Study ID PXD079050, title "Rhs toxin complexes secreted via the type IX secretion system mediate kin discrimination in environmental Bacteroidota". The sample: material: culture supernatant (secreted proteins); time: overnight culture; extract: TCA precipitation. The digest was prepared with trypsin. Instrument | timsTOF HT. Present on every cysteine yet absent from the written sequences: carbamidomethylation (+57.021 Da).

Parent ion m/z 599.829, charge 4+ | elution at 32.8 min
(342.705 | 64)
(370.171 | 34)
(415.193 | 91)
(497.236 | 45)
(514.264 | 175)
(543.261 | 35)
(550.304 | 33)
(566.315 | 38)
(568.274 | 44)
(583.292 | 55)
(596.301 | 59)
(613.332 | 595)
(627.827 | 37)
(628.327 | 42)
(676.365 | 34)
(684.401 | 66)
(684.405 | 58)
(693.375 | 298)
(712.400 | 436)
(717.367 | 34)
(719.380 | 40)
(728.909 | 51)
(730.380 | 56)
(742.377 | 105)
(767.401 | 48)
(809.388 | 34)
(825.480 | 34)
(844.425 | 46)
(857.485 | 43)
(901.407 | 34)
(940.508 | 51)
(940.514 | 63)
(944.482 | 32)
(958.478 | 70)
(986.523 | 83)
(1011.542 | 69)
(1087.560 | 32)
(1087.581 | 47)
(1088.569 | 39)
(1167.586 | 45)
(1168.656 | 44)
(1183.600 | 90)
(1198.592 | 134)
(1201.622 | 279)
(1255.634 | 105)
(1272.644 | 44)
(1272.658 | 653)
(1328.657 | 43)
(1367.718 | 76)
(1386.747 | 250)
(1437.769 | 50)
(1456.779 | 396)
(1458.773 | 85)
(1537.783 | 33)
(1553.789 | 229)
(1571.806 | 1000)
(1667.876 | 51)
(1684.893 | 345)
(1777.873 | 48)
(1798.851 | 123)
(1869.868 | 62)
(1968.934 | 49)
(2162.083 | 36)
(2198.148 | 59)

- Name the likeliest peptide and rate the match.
  1. VVKGNDVIDAIANTEKGANDKPK [0.99]

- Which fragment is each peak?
  415.193 [int(KGND)], 596.301 [b6-NH3], 613.332 [b6], 627.827 [y12-H2O²⁺], 628.327 [y12-H2O²⁺+i], 684.405 [a7], 693.375 [y13²⁺], 712.400 [b7], 825.480 [b8], 857.485 [y8], 940.508 [b9], 986.523 [y9], 1011.542 [b10], 1087.581 [y10], 1183.600 [y11-H2O], 1201.622 [y11], 1255.634 [y12-NH3], 1272.658 [y12], 1456.779 [y14], 1553.789 [y15-H2O], 1571.806 [y15], 1684.893 [y16], 2198.148 [y21]